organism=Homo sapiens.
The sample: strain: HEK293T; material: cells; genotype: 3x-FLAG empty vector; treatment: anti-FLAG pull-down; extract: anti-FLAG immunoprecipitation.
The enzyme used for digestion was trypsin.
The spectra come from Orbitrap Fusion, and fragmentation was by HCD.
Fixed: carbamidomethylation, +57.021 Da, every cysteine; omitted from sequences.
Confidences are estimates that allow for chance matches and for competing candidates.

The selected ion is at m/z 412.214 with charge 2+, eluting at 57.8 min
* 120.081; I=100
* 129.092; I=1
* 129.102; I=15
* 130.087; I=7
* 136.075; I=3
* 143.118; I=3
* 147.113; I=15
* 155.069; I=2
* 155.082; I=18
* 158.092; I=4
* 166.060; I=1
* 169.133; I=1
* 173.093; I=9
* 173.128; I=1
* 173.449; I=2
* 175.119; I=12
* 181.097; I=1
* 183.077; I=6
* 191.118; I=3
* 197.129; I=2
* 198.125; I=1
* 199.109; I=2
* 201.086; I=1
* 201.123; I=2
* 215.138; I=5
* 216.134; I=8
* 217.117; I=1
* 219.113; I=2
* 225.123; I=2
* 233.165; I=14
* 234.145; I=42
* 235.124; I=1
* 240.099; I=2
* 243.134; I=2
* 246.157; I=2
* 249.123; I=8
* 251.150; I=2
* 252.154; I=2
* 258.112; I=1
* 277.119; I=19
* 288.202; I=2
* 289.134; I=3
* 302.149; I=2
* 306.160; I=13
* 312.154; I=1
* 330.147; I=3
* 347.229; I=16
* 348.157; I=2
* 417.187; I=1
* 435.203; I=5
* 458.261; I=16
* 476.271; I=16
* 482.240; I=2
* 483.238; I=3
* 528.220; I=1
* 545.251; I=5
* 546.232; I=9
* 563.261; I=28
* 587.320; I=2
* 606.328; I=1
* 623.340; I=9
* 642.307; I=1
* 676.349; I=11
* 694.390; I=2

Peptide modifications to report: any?
None to report.

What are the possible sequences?
EAFEISK
ID confidence: high
Other contenders: nothing close

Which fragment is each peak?
147.113 = y1; 234.145 = y2; 347.229 = y3; 476.271 = y4; 623.340 = y5; 201.086 = b2; 348.157 = b3; 129.102 = y1-18; 130.087 = y1-17; 216.134 = y2-18; 217.117 = y2-17; 458.261 = y4-18; 183.077 = b2-18; 330.147 = b3-18; 173.093 = a2; 173.128 = int IS-28; 191.118 = int AF-28; 201.123 = int IS; 215.138 = int EI-28; 219.113 = int AF; 225.123 = int EI-18; 243.134 = int EI; 249.123 = int FE-28; 277.119 = int FE; 120.081 = F immonium

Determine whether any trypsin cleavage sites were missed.
None were missed.

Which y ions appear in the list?
y1, y2, y3, y4 and y5.

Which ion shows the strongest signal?
You are looking at F immonium at m/z 120.081, which corresponds to the immonium ion of phenylalanine.